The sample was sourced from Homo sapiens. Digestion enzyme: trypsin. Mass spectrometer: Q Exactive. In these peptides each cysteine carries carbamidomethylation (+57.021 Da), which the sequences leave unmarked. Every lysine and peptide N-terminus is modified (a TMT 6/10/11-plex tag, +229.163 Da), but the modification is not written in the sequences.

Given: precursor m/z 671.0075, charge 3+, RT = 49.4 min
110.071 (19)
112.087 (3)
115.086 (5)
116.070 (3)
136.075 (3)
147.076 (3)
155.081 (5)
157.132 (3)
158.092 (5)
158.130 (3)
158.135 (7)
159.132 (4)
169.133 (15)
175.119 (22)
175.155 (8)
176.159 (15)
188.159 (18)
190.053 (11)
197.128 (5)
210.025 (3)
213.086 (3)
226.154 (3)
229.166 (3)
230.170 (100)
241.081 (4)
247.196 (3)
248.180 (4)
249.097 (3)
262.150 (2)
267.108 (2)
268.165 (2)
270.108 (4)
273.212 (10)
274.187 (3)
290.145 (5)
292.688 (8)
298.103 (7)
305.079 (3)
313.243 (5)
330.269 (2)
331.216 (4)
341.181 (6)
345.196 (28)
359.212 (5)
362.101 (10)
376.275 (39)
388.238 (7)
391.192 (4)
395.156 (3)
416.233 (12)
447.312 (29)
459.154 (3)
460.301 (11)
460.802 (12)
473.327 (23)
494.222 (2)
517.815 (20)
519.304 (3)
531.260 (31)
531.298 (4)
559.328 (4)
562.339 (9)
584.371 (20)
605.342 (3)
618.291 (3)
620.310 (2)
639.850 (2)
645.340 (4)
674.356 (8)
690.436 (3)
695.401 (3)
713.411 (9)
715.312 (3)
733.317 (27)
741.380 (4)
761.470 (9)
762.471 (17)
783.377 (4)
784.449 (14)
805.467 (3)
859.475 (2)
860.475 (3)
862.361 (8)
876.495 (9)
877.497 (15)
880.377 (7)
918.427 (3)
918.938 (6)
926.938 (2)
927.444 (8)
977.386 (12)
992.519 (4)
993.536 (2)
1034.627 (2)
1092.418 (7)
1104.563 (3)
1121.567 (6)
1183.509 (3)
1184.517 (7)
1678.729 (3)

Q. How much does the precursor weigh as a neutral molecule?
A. That works out to 2010.001 Da: (m/z − 1.00728) × 3.

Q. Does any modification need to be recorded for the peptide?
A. The answer is yes: deamidation on N7.

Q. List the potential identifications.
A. DADSDEN[Deamidated]DKGEK (confidence 99%)

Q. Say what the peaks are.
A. 230.170 (intact tag) | 376.275 (y(1)) | 531.260 (b(3)) | 345.196 (b(1)) | 733.317 (b(5)) | 517.815 (y(5)++) | 460.802 (y(4)++ 13C) | 416.233 (b(2)) | 977.386 (b(7)) | 460.301 (y(4)++) | 562.339 (y(3)) | 862.361 (b(6)) | 388.238 (a(2)) | 1092.418 (b(8)) | 645.340 (N[Deamidated]DKG internal) | 618.291 (b(4)) | 715.312 (b(5)-H2O) | 639.850 (y(7)++) | 1034.627 (y(5))

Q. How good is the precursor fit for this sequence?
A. The error is +0.4 ppm relative to the theoretical m/z of 671.0072.

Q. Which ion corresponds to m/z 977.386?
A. mz=977.386; ion=b(7); description=the first 7 residues (DADSDEN), charge 1+

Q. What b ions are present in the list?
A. b1, b2, b3, b4, b5, b6, b7 and b8.

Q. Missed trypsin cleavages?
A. No cut occurred after K9, so the count is 1.